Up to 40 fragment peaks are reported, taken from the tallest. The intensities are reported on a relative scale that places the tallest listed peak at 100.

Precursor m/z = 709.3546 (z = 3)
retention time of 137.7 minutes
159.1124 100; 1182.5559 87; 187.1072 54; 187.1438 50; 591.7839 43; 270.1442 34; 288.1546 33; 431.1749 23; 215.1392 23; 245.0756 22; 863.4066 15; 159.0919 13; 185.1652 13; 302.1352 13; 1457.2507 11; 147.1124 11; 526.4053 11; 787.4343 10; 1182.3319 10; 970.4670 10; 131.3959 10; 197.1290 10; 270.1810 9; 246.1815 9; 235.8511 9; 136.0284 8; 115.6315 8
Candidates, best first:
* SVTISVDEIPDSHNEAWVK: probable, 90%
Molecular formula: C93H144N24O33
Theoretical neutral mass: 2125.0328 Da
Cleavages seen: 7 of 18
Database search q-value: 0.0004
Protein: Methyltransferase type 11 domain-containing protein (LOC112275691, A0A2K1IK52)
Protein positions: 524-542
Residues the ladder does not order: S1-V2, S5-I9, P10-D11, S12-W17
Peaks accounted for: 147.1124: y1; 246.1815: y2; 970.4670: y8; 1182.5559: y10; 591.7839: y10(2+); 863.4066: y15(2+); 187.1072: b2; 288.1546: b3; 270.1442: b3-18; 159.1124: a2; 187.1438: int TI-28; 197.1290: int TI-18; 215.1392: int TI; 245.0756: int DE; 302.1352: int SVD; 431.1749: int SVDE; 159.0919: imm W

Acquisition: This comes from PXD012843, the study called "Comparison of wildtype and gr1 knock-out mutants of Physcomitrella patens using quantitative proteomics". Source organism: Physcomitrium patens. Protein cleavage by trypsin. Note that the data were acquired on Q Exactive with HCD fragmentation.